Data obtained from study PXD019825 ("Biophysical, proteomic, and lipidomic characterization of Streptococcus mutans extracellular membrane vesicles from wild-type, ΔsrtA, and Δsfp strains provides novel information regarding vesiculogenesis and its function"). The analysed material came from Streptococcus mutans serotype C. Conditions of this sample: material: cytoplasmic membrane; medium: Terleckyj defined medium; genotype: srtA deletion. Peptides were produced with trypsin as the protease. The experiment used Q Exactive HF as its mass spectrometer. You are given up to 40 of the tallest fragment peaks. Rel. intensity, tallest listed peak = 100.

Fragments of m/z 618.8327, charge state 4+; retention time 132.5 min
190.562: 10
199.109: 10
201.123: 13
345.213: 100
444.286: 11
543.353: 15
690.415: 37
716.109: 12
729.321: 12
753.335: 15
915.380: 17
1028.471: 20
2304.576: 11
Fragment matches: y3 +PTK = 345.21 | y4 +V = 444.29 | y5 +V = 543.35 | y6 +F = 690.42 | b6 = 729.32 | b8 +DA = 915.38 | b9 +L = 1028.47 | internal-PT = 199.11
Leading candidate: AYHDLEDALKDIDAVLFVVPTK [very likely]
Modifications: none
Theoretical neutral mass: 2471.2948 Da
Mass error: +2.8 ppm
Bonds covered: 7 of 21
Protein match: Glycerol-3-phosphate dehydrogenase [NAD(P)+] (gpsA, Q93D83)
Species: Streptococcus mutans
Neutral mass: 2471.302 Da